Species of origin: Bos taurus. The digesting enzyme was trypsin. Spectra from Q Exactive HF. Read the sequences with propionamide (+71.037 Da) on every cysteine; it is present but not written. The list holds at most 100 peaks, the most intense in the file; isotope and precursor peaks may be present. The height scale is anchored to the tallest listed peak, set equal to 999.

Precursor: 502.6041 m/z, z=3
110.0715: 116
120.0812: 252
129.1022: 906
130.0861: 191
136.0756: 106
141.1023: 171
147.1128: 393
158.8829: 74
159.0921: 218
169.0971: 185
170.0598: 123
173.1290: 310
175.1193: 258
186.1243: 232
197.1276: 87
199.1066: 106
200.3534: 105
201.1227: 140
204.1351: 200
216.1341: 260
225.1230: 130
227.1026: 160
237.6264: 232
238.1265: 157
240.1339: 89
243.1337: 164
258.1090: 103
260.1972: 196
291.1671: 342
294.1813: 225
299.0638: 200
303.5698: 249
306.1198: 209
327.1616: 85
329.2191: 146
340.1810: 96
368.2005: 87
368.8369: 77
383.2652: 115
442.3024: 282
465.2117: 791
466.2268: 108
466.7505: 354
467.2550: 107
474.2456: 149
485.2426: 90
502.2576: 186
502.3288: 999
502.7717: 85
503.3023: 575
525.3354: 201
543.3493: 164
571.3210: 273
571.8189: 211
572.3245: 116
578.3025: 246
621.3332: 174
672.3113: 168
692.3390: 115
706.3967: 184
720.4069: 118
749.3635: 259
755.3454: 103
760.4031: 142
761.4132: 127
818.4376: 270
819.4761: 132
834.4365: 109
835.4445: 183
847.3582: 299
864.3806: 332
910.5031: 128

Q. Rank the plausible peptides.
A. SKLITVDGNICSGK (prob. 99%)

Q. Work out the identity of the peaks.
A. 129.10 -> y1-H2O, 130.09 -> y1-NH3, 147.11 -> y1, 186.12 -> y2-H2O, 199.11 -> b2-NH3, 204.14 -> y2, 216.13 -> b2, 291.17 -> y3, 329.22 -> b3, 442.30 -> b4, 465.21 -> y4, 525.34 -> b5-H2O, 543.35 -> b5, 578.30 -> y5, 692.34 -> y6, 749.36 -> y7, 847.36 -> y8-NH3, 864.38 -> y8, 910.50 -> b9-H2O